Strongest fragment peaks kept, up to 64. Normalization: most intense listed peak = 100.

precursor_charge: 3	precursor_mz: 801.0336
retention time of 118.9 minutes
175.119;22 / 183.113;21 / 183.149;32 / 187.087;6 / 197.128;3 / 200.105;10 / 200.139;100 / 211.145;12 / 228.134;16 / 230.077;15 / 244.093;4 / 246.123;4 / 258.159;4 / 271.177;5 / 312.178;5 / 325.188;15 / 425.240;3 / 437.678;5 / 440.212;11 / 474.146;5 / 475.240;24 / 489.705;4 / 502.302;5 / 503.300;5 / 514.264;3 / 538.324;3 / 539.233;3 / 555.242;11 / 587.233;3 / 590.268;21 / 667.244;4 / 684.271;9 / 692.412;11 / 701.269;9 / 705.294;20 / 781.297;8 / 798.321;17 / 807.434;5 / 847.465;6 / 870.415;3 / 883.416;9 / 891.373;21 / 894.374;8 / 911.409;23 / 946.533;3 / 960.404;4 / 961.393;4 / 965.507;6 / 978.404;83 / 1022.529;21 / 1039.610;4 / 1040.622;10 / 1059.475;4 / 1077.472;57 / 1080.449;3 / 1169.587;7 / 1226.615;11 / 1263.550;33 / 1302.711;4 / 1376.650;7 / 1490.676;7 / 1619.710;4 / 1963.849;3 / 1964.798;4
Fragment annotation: 175.119: y1 +R; 312.178: y2 +H; 475.240: y3 +Y; 590.268: y4 +D; 705.294: y5 +D; 891.373: y6 +W; 978.404: y7 +S; 489.705: y7(2+); 1077.472: y8 +V; 1263.550: y9 +W; 1376.650: y10 +L; 1490.676: y11 +N; 1619.710: y12 +E; 228.134: b2 +NL; 325.188: b3 +P; 911.409: b8; 437.678: y6-17(2+); 960.404: y7-18; 894.374: b8-17; 200.139: a2; 883.416: a8; 183.149: int LP-28; 211.145: int LP; 230.077: int ND; 244.093: int EN; 440.212: int PIND; 474.146: int NDDE; 555.242: int PINDD
Ranked matches:
1. NLPINDDENLWVSWDDYHR - 99%
Bonds covered: 14 of 18
Protein match: Phosphoribosyltransferase (PRTase) (Rmet_2095, Q1LLK2)
Position in protein: 15-33
Species: Cupriavidus metallidurans
Order not fixed by the main ion series: N1-L2, I4-D7

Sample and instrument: Sample: Cupriavidus metallidurans CH34. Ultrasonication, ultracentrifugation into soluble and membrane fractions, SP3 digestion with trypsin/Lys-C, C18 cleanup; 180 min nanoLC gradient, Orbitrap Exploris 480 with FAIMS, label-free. Recorded for this sample: medium: Tris-buffered mineral salt medium with sodium gluconate. For digestion, trypsin was used. Run on Orbitrap Exploris 480, fragmented with HCD.